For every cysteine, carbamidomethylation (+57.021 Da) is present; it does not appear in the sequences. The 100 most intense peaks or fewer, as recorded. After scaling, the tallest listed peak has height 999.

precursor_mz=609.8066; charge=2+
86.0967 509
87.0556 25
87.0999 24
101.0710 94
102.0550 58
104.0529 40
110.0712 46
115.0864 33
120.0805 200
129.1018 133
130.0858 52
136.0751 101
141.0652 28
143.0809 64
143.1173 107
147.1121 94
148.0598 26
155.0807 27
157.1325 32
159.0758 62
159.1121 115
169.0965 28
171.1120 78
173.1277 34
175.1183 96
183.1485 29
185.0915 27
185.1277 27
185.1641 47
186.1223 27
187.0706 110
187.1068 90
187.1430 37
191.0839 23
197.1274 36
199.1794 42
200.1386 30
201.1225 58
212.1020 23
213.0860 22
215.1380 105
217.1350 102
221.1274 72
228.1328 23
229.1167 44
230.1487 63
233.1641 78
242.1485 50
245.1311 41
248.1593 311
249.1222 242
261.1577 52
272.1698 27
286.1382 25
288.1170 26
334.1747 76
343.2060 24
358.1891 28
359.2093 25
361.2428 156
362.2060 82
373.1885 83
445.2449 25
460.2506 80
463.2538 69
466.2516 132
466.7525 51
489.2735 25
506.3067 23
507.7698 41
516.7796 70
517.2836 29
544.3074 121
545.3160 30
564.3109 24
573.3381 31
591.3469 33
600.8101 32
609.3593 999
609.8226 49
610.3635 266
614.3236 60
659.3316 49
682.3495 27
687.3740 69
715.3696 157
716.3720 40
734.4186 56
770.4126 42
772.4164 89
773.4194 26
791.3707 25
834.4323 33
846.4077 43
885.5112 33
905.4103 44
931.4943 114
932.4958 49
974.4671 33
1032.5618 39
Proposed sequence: GETPFNLTSPR (0.99)
Formula: C53H83N15O18 | Calculated monoisotopic mass: 1217.6041 Da | Precursor error: -4.4 ppm | Intensity explained: 26% | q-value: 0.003 | Measured neutral mass: 1217.599 Da | Peptide ends: one end was not made by the enzyme | Stretches of unproven order: G1-E2
Peak labels: 86.0967 [L/I immonium]; 87.0556 [N immonium]; 87.0999 [L/I immonium+i]; 102.0550 [E immonium]; 120.0805 [F immonium]; 159.0758 [a_2]; 175.1183 [y_1]; 187.0706 [b_2]; 272.1698 [y_2]; 286.1382 [TSP internal]; 288.1170 [b_3]; 359.2093 [y_3]; 460.2506 [y_4]; 466.2516 [y_8^2]; 466.7525 [y_8^2+i]; 507.7698 [y_9-H2O^2]; 516.7796 [y_9^2]; 517.2836 [y_9^2+i]; 573.3381 [y_5]; 600.8101 [precursor-H2O^2]; 687.3740 [y_6]; 834.4323 [y_7]; 931.4943 [y_8]; 932.4958 [y_8+i]; 1032.5618 [y_9]

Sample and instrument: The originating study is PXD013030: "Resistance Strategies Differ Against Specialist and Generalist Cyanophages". Sample details: organism: Synechococcus; treatment: cyanophage infection. Proteins were digested with trypsin. Instrument used: Q Exactive. Fragmentation used: HCD.